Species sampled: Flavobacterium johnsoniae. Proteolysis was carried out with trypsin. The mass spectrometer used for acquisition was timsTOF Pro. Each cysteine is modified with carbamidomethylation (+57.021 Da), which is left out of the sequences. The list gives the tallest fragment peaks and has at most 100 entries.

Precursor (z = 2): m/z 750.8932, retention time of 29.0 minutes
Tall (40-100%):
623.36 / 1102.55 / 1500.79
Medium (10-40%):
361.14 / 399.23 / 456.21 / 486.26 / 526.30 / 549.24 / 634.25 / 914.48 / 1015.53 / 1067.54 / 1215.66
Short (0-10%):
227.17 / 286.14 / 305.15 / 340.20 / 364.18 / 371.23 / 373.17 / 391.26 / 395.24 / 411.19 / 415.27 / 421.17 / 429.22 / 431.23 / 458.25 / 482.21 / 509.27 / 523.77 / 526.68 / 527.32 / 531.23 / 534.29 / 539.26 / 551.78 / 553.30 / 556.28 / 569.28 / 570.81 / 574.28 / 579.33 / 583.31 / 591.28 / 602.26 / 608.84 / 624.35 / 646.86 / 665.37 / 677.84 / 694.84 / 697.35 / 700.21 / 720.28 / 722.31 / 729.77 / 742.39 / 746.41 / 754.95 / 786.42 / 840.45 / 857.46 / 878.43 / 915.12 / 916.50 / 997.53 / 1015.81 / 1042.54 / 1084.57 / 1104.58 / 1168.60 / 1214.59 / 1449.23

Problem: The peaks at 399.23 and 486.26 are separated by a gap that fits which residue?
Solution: Measured gap 87.03 versus residue mass 87.03: a match to serine (S).

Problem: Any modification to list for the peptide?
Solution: Modifications to report: none.

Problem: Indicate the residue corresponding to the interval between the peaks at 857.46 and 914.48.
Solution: The peaks are 57.02 apart, matching glycine (G) with residue mass 57.02.

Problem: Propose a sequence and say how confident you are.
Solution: {"GDIISTGAYPHTLR": "high"}

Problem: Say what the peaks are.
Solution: b3 = 286.14 | y3-H2O = 371.23 | b4 = 399.23 | b5 = 486.26 | y10++ = 551.78 | y5 = 623.36 | b8-H2O = 697.35 | precursor-NH3++ = 742.39 | y6 = 786.42 | y7-NH3 = 840.45 | y7 = 857.46 | b9 = 878.43 | y8 = 914.48 | y9-H2O = 997.53 | y9 = 1015.53 | y10-H2O = 1084.57 | y10 = 1102.55 | y11 = 1215.66 | precursor = 1500.79

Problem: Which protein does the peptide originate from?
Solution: Uncharacterized iron-regulated membrane protein (SAMN05444388_101699, A0A1M5H4S3), residues 275 to 288.

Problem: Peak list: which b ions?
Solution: b3, b4, b5 and b9.

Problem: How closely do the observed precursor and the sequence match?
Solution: The calculated m/z comes out at 750.8939, for an error of -0.9 ppm.